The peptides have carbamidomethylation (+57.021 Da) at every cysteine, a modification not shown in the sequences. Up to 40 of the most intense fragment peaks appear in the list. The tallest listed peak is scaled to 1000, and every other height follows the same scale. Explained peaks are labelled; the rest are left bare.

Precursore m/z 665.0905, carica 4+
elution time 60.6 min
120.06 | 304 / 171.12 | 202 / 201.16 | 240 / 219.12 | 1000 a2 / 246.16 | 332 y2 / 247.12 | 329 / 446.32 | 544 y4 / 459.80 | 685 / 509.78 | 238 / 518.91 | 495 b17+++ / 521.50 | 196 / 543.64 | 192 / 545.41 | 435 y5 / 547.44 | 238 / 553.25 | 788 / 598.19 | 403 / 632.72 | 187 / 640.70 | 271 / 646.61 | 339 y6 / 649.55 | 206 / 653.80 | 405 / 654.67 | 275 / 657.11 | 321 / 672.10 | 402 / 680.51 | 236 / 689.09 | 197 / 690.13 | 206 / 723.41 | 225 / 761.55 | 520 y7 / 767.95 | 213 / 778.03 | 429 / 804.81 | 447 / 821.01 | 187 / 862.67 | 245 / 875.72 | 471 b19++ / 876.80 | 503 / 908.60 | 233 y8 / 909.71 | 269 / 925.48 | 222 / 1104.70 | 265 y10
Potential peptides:
1) M(ox)VGGTSPGKGGSTHLGLPVFDTVAEAR (90%)
Modified residues: oxidation on M1
Mass error: +1.9 ppm
Intensity explained: 33%
Backbone bonds with an ion: 7 of 26
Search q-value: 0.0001
Protein: Succinate--CoA ligase [ADP-forming] subunit alpha (sucD, A0AAX3WME1)
Organism: Methylorubrum extorquens
Residues whose order the peaks leave open: M1-L17, P18-V19, A24-E25, A26-R27

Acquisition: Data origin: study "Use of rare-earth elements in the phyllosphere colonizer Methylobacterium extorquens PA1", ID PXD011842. Derived from Methylorubrum extorquens PA1. Protein cleavage by trypsin. Fragmentation by HCD; spectra measured on Orbitrap Fusion. Expect fragment mass errors of up to 0.5 m/z.